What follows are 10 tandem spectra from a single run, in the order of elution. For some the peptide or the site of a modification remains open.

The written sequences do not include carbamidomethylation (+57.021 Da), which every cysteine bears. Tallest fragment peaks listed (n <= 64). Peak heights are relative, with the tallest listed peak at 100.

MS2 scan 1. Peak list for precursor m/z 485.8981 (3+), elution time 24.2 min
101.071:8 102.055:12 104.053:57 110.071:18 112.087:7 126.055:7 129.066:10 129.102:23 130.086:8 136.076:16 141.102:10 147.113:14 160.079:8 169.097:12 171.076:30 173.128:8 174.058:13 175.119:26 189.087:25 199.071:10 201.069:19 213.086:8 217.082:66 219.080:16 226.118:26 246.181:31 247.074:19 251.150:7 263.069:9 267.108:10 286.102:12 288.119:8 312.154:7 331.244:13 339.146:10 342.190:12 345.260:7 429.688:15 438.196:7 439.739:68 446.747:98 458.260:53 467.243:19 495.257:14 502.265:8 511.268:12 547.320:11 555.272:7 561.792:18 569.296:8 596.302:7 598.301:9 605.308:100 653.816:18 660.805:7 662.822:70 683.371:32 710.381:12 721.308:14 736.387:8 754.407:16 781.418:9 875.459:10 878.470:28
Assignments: 175.119 = y1 +R, 345.260 = y2 +K[+42.0470], 446.747 = y7 2+, 511.268 = y8 2+ +E, 561.792 = y9 2+ +T, 605.308 = y10 2+ +S, 662.822 = y11 2+ +D, 247.074 = b2 +MD, 875.459 = y7-NH3, 502.265 = y8-H2O 2+, 596.302 = y10-H2O 2+, 653.816 = y11-H2O 2+, 219.080 = a2, 102.055 = Imm-E, 104.053 = Imm-M, 112.087 = Imm-R-NH3, 136.076 = Imm-Y
Peptide: MDSTEPAYSEK[+42.0470]R
Confidence: very likely, 90%
Explained intensity: 39%
Taxon: Homo sapiens
Measured neutral mass: 1454.672 Da

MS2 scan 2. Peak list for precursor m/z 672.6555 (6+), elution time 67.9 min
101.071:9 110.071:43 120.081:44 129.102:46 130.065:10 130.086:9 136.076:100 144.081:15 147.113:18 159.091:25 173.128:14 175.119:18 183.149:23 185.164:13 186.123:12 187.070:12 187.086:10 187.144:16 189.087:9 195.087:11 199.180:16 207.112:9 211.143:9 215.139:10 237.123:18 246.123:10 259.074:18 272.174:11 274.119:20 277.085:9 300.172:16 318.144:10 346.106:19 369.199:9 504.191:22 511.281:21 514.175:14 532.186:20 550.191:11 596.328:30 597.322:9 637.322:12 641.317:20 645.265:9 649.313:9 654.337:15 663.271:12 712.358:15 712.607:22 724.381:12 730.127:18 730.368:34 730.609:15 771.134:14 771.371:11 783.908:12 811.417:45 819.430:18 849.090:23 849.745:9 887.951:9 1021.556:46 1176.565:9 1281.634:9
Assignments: 175.119 = y1 +R, 369.199 = y3 +HG, 596.328 = y6 +GGI, 724.381 = y7 +Q, 811.417 = y8 +S, 1021.556 = y10 +PI, 511.281 = y10 2+, 783.908 = y15 2+, 819.430 = y16 2+ +A, 887.951 = y17 2+ +H, 849.090 = y24 3+, 277.085 = b2 +EM[+15.9949], 550.191 = b4 +SW, 663.271 = b5 +I, 259.074 = b2-H2O, 346.106 = b3-H2O, 532.186 = b4-H2O, 645.265 = b5-H2O, 183.149 = int. PI-CO, 186.123 = int. GK, 187.070 = int. AD, 187.144 = int. TI-CO, 189.087 = int. ST, 195.087 = int. GH, 211.143 = int. PI, 215.139 = int. TI, 246.123 = int. SW-CO, 272.174 = int. WI-CO, 274.119 = int. SW, 300.172 = int. WI, 101.071 = Imm-Q, 110.071 = Imm-H, 136.076 = Imm-Y, 159.091 = Imm-W
Peptide: EM[+15.9949]SWIADTYASTIGHYDINAHACVTGKPISQGGIHGR as its M+1 isotope
Confidence: toss-up, 45%
Also possible: EM[+15.9949]SWIADTYASTIGHYDIN[+0.9840]AHACVTGKPISQGGIHGR [long shot, 35%]
The 1 Da shift has two readings: isotope or deamidation.
Measured neutral mass: 4029.889 Da (M+1 peak)

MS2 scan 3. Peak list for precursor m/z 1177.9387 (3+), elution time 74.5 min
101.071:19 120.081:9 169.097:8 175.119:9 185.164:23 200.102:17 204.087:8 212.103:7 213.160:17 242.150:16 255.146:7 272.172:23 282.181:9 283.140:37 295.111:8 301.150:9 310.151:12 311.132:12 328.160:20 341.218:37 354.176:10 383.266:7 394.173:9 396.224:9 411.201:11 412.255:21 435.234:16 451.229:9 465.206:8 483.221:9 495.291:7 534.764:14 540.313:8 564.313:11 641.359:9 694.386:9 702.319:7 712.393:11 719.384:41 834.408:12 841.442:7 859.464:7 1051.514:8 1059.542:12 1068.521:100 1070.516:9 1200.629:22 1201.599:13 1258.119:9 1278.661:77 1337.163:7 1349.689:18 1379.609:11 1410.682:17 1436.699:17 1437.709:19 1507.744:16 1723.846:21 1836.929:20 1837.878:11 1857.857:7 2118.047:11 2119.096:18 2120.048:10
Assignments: 175.119 = y1 +R, 272.172 = y2 +P, 435.234 = y3 +Y, 719.384 = y6 +GNL, 834.408 = y7 +D, 1068.521 = y9 +PH, 534.764 = y9 2+, 1278.661 = y11 +PI, 1349.689 = y12 +A, 1507.744 = y14 +AS, 1723.846 = y16 +SE, 1836.929 = y17 +L, 1059.542 = y20 2+ +PAI, 1200.629 = y23 2+ +PAN, 1258.119 = y24 2+ +N[+0.9840], 1337.163 = y26 2+ +SA, 1410.682 = y27 2+ +F, 213.160 = b2 +VI, 341.218 = b3 +Q, 412.255 = b4 +A, 540.313 = b5 +Q, 641.359 = b6 +T, 712.393 = b7 +A, 859.464 = b8 +F, 255.146 = y2-NH3, 1437.709 = y28-NH3 2+, 694.386 = b7-H2O, 185.164 = a2, 169.097 = int. PA, 200.102 = int. QA, 212.103 = int. NP, 242.150 = int. IQ, 282.181 = int. PAI, 283.140 = int. PAN, 301.150 = int. AQT, 328.160 = int. QAQ, 354.176 = int. ANPA, 396.224 = int. NPAI, 451.229 = int. PANPA, 564.313 = int. PANPAI, 101.071 = Imm-Q, 120.081 = Imm-F
Peptide: VIQAQTAFSAN[+0.9840]PANPAILSEASAPIPHDGNLYPR
Confidence: very likely, 90%
Also possible: VIQAQTAFSANPAN[+0.9840]PAILSEASAPIPHDGNLYPR [long shot, 5%]
Too few site-determining ions to place the modification firmly.
Explained intensity: 78%
Taxon: Homo sapiens
Measured neutral mass: 3530.794 Da

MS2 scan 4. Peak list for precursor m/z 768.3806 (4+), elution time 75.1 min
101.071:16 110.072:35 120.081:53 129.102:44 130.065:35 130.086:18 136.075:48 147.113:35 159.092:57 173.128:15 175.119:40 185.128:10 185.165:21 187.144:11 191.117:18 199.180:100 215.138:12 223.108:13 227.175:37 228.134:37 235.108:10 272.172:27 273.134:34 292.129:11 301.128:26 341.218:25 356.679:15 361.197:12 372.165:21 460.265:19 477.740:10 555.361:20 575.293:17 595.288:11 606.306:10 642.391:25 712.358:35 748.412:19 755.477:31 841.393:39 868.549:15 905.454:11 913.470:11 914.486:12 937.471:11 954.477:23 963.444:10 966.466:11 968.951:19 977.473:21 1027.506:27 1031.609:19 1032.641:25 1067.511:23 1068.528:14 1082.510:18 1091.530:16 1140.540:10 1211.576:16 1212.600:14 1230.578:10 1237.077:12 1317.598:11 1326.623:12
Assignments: 175.119 = y1 +R, 361.197 = y2 +W, 460.265 = y3 +V, 575.293 = y4 +D, 712.358 = y5 +H, 356.679 = y5 2+, 841.393 = y6 +E, 954.477 = y7 +I, 477.740 = y7 2+, 606.306 = y9 2+ +AW, 1326.623 = y10 +D, 227.175 = b2 +LL, 341.218 = b3 +N, 968.951 = y15-NH3 2+, 1082.510 = y17-NH3 2+, 199.180 = a2, 228.134 = int. LN, 235.108 = int. AY, 273.134 = int. NW-CO, 292.129 = int. YQ, 301.128 = int. NW, 372.165 = int. NWA, 101.071 = Imm-Q, 110.072 = Imm-H, 136.075 = Imm-Y, 159.092 = Imm-W
Peptide: LLNWAYQQVQQNKEDAWIEHDVWR as its M+1 isotope
Confidence: toss-up, 50%
Also possible: LLNWAYQQ[+0.9840]VQQNKEDAWIEHDVWR [long shot, 15%]; LLNWAYQQVQQN[+0.9840]KEDAWIEHDVWR [long shot, 10%]; LLNWAYQ[+0.9840]QVQQNKEDAWIEHDVWR [long shot, 5%]
Measured neutral mass: 3069.493 Da (M+1 peak)

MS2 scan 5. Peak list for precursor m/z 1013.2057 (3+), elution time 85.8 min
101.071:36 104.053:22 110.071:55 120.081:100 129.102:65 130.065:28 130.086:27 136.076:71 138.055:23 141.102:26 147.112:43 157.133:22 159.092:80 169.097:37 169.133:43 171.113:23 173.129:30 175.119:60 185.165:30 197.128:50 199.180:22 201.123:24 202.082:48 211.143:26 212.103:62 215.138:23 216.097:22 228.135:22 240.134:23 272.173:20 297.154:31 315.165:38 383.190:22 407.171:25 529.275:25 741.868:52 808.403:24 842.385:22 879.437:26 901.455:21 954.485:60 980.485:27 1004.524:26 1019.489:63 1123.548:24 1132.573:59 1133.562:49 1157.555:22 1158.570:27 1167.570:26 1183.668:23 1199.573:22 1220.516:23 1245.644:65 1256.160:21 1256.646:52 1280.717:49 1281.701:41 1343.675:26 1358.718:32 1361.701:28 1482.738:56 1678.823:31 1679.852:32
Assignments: none
Peptide: unknown
Measured neutral mass: 3036.595 Da

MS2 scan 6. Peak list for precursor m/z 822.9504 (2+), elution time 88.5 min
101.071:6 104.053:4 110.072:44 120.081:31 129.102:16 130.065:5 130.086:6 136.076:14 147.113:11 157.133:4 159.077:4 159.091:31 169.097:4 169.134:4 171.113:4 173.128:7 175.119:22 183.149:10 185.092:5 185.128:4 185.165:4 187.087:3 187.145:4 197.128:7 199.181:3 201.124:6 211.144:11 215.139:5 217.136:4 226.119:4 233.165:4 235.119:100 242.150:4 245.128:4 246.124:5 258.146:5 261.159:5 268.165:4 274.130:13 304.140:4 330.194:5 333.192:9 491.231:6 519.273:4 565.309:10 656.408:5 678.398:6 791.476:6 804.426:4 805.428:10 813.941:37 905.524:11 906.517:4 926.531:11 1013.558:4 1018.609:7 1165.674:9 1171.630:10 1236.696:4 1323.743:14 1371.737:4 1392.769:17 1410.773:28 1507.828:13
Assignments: 175.119 = y1 +R, 565.309 = y5, 678.398 = y6 +I, 791.476 = y7 +L, 905.524 = y8 +N, 1018.609 = y9 +L, 1165.674 = y10 +F, 1323.743 = y12 +SA, 1410.773 = y13 +S, 1507.828 = y14 +P, 235.119 = b2 +HP, 245.128 = y2-NH3, 1392.769 = y13-H2O, 304.140 = b3-H2O, 813.941 = precursor-H2O 2+, 159.077 = int. SA, 171.113 = int. IG, 185.092 = int. PS, 233.165 = int. FL-CO, 261.159 = int. FL, 110.072 = Imm-H, 120.081 = Imm-F
Peptide: HPSSAFLNLIGFVSR
Confidence: near certain, 99%
Explained intensity: 57%
Taxon: Homo sapiens
Measured neutral mass: 1643.886 Da

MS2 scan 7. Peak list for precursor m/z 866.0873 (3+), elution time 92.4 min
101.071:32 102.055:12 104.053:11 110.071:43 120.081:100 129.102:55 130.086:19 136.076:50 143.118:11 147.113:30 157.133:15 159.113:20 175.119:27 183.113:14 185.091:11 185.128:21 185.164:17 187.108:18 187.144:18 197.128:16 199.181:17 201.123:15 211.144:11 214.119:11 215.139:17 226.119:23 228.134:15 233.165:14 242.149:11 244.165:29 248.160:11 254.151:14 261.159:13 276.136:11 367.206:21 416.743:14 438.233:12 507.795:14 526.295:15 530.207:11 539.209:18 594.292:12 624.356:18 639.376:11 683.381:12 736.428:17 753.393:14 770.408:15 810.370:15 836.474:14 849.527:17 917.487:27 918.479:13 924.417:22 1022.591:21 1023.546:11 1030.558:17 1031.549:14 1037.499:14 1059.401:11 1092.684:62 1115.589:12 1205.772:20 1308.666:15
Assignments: 147.113 = y1 +K, 248.160 = y2 +T, 683.381 = y6, 770.408 = y7 +S, 917.487 = y8 +F, 1030.558 = y9 +I, 539.209 = b9 2+, 129.102 = y1-H2O, 130.086 = y1-NH3, 753.393 = y7-NH3, 1059.401 = b9-H2O, 530.207 = b9-H2O 2+, 101.071 = Imm-Q, 102.055 = Imm-E, 104.053 = Imm-M, 110.071 = Imm-H, 120.081 = Imm-F, 136.076 = Imm-Y
Peptide: [+27.9949]-EENKSDMNTVLNYIFSHAQVTK
Confidence: long shot, 25%
Measured neutral mass: 2595.240 Da

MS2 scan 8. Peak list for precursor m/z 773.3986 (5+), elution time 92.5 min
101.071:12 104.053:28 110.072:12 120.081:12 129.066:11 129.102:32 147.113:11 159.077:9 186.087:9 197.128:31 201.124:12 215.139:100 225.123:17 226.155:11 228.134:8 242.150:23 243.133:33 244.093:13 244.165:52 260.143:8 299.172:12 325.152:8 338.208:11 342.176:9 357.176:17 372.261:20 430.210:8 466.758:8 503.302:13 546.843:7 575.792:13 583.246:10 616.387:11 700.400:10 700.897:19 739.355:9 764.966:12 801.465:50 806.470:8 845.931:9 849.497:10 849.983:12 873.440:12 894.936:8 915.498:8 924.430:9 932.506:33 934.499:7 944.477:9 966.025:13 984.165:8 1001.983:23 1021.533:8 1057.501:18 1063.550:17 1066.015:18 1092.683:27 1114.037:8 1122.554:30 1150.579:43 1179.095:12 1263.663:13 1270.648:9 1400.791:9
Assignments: 147.113 = y1 +K, 244.165 = y2 +P, 372.261 = y3 +K, 503.302 = y4 +M, 616.387 = y5 +L, 801.465 = y7 +GQ, 932.506 = y8 +M, 466.758 = y8 2+, 1063.550 = y9 +M, 1150.579 = y10 +S, 575.792 = y10 2+, 1263.663 = y11 +L, 984.165 = y27 3+, 243.133 = b2 +EI, 129.102 = y1-H2O, 226.155 = y2-H2O, 225.123 = b2-H2O, 338.208 = b3-H2O, 215.139 = a2, 186.087 = int. AN, 201.124 = int. VT, 242.150 = int. IQ, 244.093 = int. QD, 260.143 = int. MK, 299.172 = int. GQL, 357.176 = int. IQD, 430.210 = int. MGQL, 583.246 = int. PQGGQD, 101.071 = Imm-Q, 104.053 = Imm-M, 110.072 = Imm-H
Peptide: EIIQDVTLHDLDVANARPQGGQDILSMMGQLMKPK as its M+1 isotope
Confidence: toss-up, 45%
Also possible: EIIQDVTLHDLDVAN[+0.9840]ARPQGGQDILSMMGQLMKPK [long shot, 25%]; EIIQ[+0.9840]DVTLHDLDVANARPQGGQDILSMMGQLMKPK [long shot, 5%]; EIIQDVTLHDLDVANARPQ[+0.9840]GGQDILSMMGQLMKPK [long shot, 5%]
Measured neutral mass: 3861.957 Da (M+1 peak)

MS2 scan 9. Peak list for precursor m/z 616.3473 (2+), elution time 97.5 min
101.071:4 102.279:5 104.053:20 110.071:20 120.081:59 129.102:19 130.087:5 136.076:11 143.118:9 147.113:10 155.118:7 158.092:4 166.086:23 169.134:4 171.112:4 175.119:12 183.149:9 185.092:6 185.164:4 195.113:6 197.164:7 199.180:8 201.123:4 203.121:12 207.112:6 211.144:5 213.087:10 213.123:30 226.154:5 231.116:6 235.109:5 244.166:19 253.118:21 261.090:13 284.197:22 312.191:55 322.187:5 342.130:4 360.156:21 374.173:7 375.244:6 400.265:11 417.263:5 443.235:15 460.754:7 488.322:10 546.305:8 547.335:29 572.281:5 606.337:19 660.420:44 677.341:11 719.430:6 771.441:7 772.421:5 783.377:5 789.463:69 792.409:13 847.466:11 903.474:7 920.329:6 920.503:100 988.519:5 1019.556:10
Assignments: 147.113 = y1 +K, 244.166 = y2 +P, 400.265 = y3 +R, 547.335 = y4 +F, 660.420 = y5 +L, 789.463 = y6 +E, 920.503 = y7 +M, 460.754 = y7 2+, 1019.556 = y8 +V, 213.123 = b2 +[+27.9949]-IA, 312.191 = b3 +V, 443.235 = b4 +M, 572.281 = b5 +E, 988.519 = b8 +LFR, 129.102 = y1-H2O, 130.087 = y1-NH3, 226.154 = y2-H2O, 771.441 = y6-H2O, 903.474 = y7-NH3, 195.113 = b2-H2O, 284.197 = a3, 143.118 = int. AV-CO, 171.112 = int. AV, 203.121 = int. VM-CO, 231.116 = int. VM, 261.090 = int. ME, 360.156 = int. VME, 374.173 = int. MEL, 417.263 = int. LFR, 546.305 = int. ELFR, 104.053 = Imm-M, 120.081 = Imm-F
Peptide: [+27.9949]-IAVMELFRPK
Confidence: very likely, 90%
Explained intensity: 70%
Taxon: Homo sapiens
Measured neutral mass: 1230.680 Da

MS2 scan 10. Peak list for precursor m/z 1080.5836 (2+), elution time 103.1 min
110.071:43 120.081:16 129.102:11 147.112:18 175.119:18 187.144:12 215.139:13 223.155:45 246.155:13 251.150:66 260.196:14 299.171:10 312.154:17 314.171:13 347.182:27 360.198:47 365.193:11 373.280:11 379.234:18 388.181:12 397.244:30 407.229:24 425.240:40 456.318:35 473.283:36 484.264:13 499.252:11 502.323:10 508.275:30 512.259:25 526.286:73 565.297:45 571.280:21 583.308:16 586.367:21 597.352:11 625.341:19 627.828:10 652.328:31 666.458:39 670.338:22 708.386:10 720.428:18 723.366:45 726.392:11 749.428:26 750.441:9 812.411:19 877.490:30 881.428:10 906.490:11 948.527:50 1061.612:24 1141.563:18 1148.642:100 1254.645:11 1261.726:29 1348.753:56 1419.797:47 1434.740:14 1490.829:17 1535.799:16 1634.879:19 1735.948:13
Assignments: 175.119 = y1 +R, 246.155 = y2 +A, 360.198 = y3 +N, 473.283 = y4 +I, 586.367 = y5 +L, 749.428 = y6 +Y, 877.490 = y7 +Q, 948.527 = y8 +A, 1061.612 = y9 +L, 1148.642 = y10 +S, 1261.726 = y11 +I, 1348.753 = y12 +S, 1419.797 = y13 +A, 1490.829 = y14 +A, 1634.879 = y16 +GS, 1735.948 = y17 +T, 312.154 = b3 +Q[-17.0265]VT, 425.240 = b4 +I, 526.286 = b5 +T, 583.308 = b6 +G, 670.338 = b7 +S, 812.411 = b9 +AA, 407.229 = b4-H2O, 508.275 = b5-H2O, 565.297 = b6-H2O, 652.328 = b7-H2O, 723.366 = b8-H2O, 881.428 = b10-H2O, 397.244 = a4, 187.144 = int. TI-CO, 215.139 = int. TI, 299.171 = int. INA
Peptide: Q[-17.0265]VTITGSAASISLAQYLINAR
Confidence: likely, 70%
Measured neutral mass: 2159.153 Da

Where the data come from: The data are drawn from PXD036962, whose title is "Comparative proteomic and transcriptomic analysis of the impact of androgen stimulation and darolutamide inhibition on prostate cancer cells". The sample was prepared from Homo sapiens. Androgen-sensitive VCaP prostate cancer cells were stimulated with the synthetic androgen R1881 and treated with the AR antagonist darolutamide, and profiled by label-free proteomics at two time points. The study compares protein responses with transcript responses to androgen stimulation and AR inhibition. The sample: strain: VCaP; material: prostate cancer cell line. Proteins were cut into peptides with trypsin. The fragmentation method was HCD, and the measurements were made on Q Exactive Plus.